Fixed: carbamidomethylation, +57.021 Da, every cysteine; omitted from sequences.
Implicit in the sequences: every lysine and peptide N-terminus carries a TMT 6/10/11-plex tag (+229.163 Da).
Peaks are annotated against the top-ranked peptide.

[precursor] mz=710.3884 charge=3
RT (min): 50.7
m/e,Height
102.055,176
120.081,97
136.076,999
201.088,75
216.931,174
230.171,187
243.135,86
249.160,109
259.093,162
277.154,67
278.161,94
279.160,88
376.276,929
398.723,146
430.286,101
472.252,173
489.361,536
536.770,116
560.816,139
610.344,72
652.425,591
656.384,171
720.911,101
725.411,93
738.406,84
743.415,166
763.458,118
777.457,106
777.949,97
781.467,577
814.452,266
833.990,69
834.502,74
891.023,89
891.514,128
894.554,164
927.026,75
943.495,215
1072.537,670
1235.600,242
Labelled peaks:
* 136.08 = Imm-Y
* 376.28 = y1
* 1072.54 = b8
* 652.43 = y3
* 781.47 = y4
* 489.36 = y2
* 814.45 = b6
* 1235.60 = b9
* 943.50 = b7
* 230.17 = whole tag
* 102.06 = Imm-E
* 656.38 = b4
* 743.42 = b5
* 894.55 = y5
* 259.09 = internal EE
* 763.46 = y4-H2O
* 249.16 = internal YI-CO
* 430.29 = b2
* 725.41 = b5-H2O
* 243.14 = internal IE
* 201.09 = internal AE
* 277.15 = internal YI
Proposed sequence: LSPESAEEYIEYLK [almost certain]
Modifications: only the fixed ones
Precursor mass error: +4.1 ppm
Explained intensity: 78%
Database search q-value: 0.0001
Protein's organism: Rattus norvegicus
Measured neutral mass: 2128.143 Da
Order taken from the database: L1-S2, P3-E4

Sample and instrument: organism=Rattus norvegicus. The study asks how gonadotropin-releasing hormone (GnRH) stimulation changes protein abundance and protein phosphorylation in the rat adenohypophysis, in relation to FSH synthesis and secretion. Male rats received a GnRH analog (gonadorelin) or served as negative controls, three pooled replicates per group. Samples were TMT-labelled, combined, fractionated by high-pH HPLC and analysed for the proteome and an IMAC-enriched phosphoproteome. Sample conditions: material: adenohypophysis; multiplexed conditions: negative control and GnRH (gonadorelin) treated. Protease for the digest: trypsin. Peptides were fragmented with HCD and the spectra were recorded on Q Exactive HF.